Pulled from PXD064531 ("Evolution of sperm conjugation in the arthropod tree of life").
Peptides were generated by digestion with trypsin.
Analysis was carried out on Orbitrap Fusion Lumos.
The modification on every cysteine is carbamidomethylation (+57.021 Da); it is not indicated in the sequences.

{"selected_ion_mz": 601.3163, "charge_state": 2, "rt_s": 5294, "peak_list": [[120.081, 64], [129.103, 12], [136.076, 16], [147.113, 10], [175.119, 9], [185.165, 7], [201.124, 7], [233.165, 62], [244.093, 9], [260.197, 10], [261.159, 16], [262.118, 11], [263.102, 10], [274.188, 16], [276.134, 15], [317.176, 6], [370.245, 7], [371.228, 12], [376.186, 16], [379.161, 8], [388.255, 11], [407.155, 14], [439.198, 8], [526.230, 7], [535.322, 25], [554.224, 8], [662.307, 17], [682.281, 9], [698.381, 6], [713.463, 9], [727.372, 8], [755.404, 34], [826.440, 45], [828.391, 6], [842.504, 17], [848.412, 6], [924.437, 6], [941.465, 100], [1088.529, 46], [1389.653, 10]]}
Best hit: IFDAGYFQLK, 99%
Elemental formula: C59H84N12O15
Theoretical neutral mass: 1200.6179 Da
Precursor error: +0.1 ppm
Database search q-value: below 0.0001
Source protein: Polycystin domain-containing protein (g.19943, A0A1B6GVF8)
What each peak is:
120.08 Imm-F
129.10 y_1-H2O
136.08 Imm-Y
147.11 y_1
233.17 a_2
244.09 internal-DAG
260.20 y_2
261.16 b_2
263.10 internal-FD
276.13 internal-FQ
370.25 y_3-H2O
371.23 y_3-NH3
376.19 b_3
388.26 y_3
407.16 internal-DAGY
439.20 internal-YFQ
535.32 y_4
698.38 y_5
755.40 y_6
826.44 y_7
924.44 b_8-H2O
941.47 y_8
1088.53 y_9